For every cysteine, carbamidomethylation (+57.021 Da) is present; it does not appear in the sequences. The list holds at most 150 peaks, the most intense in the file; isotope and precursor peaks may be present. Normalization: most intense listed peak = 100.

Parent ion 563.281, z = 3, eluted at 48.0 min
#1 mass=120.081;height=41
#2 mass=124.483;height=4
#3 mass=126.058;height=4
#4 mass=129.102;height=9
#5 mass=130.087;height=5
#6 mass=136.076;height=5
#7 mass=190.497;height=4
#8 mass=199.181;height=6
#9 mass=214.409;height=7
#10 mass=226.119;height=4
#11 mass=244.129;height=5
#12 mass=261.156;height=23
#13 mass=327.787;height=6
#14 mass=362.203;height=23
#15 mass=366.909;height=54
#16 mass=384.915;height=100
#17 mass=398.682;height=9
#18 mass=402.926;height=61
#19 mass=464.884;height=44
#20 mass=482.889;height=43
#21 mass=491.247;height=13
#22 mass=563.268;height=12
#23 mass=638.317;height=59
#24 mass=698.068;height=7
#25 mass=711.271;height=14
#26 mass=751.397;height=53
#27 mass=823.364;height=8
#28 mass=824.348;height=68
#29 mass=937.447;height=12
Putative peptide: SQEHNN(deam)LLIFETNK
Match probability: 0.40
Competing matches: SQEHN(deam)NLLIFETNK (0.30); SQ(deam)EHNNLLIFETNK (0.25)
Organism: Paramecium tetraurelia; Measured neutral mass: 1686.821 Da
Ions assigned, taking the likeliest candidate:
| m/z | ion |
|---|---|
| 120.081 | F immonium |
| 129.102 | y1-H2O |
| 130.087 | y1-NH3 |
| 244.129 | y2-NH3 |
| 261.156 | y2 |
| 362.203 | y3 |
| 491.247 | y4 |
| 638.317 | y5 |
| 711.271 | b6 |
| 751.397 | y6 |
| 824.348 | b7 |
| 937.447 | b8 |

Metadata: Sample species: Paramecium tetraurelia. Proteins were proteolysed with trypsin. Instrument of acquisition: timsTOF Pro 2.